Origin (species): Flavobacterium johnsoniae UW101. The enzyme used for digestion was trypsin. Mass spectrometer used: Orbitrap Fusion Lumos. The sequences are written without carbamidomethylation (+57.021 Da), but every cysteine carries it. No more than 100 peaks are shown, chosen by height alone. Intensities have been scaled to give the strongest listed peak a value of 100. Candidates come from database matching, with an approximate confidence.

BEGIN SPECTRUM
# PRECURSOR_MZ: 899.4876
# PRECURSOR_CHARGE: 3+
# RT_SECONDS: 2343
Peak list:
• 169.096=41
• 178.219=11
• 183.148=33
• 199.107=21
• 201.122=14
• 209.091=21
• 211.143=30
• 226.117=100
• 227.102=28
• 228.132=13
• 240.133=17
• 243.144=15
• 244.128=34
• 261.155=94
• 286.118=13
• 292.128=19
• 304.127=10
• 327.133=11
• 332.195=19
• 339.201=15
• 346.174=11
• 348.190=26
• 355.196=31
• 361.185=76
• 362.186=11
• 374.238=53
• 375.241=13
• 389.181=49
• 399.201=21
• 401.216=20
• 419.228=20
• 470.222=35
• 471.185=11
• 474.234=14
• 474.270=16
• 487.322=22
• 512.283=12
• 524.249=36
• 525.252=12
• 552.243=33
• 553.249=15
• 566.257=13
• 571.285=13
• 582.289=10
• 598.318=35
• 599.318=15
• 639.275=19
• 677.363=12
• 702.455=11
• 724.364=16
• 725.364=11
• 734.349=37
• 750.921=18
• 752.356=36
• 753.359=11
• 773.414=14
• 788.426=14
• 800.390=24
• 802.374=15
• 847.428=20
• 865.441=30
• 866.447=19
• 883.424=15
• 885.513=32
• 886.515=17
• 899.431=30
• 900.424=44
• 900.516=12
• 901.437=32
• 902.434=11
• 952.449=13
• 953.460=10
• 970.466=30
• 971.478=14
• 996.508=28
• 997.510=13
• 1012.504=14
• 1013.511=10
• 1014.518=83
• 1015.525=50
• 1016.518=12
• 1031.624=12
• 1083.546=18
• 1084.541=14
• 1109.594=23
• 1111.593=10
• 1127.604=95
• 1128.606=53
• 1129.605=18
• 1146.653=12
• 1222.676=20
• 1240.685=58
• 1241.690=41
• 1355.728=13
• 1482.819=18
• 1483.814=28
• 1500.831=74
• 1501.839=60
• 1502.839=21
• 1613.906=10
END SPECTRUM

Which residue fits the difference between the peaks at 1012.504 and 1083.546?
Taking the difference yields 71.042, in agreement with alanine (A), residue mass 71.037.

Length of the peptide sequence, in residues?
23 residues long.

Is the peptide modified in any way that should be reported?
Yes, specifically oxidation on W17.

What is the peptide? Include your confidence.
- IPAGYYSLFAIPEKDKW[Oxidation]TIIINK	0.90

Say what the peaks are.
226.12: int(PAG), 261.16: y2, 1500.83: y12, 1501.84: y12 isotope, 374.24: y3, 389.18: int(PAGY), 734.35: b7-H2O, 752.36: b7, 598.32: int(PEKDK), 470.22: int(PEKD), 244.13: y2-NH3, 552.24: int(PAGYY), 183.15: a2, 885.51: y7-H2O, 355.20: int(PEK), 211.14: b2, 865.44: b8, 1483.81: y12-NH3, 348.19: int(SLF), 800.39: int(PEKDKW[Oxidation]), 487.32: y4, 1502.84: y12 2nd isotope, 847.43: b8-H2O, 419.23: int(SLFA), 639.28: int(PAGYYS), 332.20: int(LFA), 866.45: b8 isotope, 292.13: int(AGY), 750.92: y12^2+, 1083.55: b10, 1482.82: y12-H2O, 886.52: y7-H2O isotope, 724.36: a7, 599.32: int(PEKDK) isotope, 339.20: b4, 553.25: int(PAGYY) isotope, 243.14: y2-H2O, 1012.50: b9, 1084.54: b10 isotope, 375.24: y3 isotope, 1031.62: y8, 1146.65: y9, 471.19: int(GYYS), 753.36: b7 isotope, 725.36: a7 isotope, 1013.51: b9 isotope, 1613.91: y13

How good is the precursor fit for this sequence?
m/z calculated: 899.4948. Resulting error: -8.0 ppm.